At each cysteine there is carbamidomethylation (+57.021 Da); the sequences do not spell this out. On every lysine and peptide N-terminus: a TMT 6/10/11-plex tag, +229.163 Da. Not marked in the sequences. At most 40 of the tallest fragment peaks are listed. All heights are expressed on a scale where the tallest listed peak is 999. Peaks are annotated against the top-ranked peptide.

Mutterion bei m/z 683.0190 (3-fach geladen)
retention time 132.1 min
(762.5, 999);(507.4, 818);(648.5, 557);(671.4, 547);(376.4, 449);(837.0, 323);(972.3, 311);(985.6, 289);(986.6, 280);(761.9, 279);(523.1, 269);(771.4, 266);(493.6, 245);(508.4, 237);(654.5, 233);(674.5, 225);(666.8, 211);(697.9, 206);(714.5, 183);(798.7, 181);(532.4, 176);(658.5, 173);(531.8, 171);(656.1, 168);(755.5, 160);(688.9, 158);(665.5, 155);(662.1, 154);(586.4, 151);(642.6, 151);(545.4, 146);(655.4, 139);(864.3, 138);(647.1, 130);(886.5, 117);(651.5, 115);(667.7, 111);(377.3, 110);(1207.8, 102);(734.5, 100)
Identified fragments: y1 +K at 376.4, y2 +M at 507.4, y3 +F at 654.5, y4 +T at 755.5, b4 at 586.4, b6 +GA at 714.5, b8 +DG at 886.5, b9 +V at 985.6, b9(2+) at 493.6, b11(2+) +CM(+15.99) at 647.1, y9-H2O(2+) at 658.5, y1 13C at 377.3, y2 13C at 508.4
Candidates, best first:
1. SGVLGADGVCM(+15.99)TFMK (0.98)
Modifications: oxidation on M11
Elemental formula: C82[13C]8H149N19[15N]2O26S3
Theoretical neutral mass: 2046.0354 Da
Precursor error: -0.1 ppm
Cleavages seen: 8 of 14
Protein match: Integrator complex subunit 3 (INTS3, Q68E01)
Location: 155-169
Organism: Homo sapiens

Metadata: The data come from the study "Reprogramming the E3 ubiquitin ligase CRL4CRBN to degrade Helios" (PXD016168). The origin of the sample is Homo sapiens. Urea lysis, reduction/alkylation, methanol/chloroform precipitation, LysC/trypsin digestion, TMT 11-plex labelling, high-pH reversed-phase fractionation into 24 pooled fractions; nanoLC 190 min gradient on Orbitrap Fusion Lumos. Conditions of this sample: run type: fraction series; strain: Jurkat; material: cells; health: T-cell acute lymphoblastic leukemia cell line; time: 4 hours; tmt channels: vehicle (DMSO) x3, ALV1 1 µM, ALV2 1 µM; fraction: 8. The sample was digested using trypsin. Precursors were fragmented using CID; instrument: Orbitrap Fusion Lumos. Fragment m/z values are accurate only to about 0.5.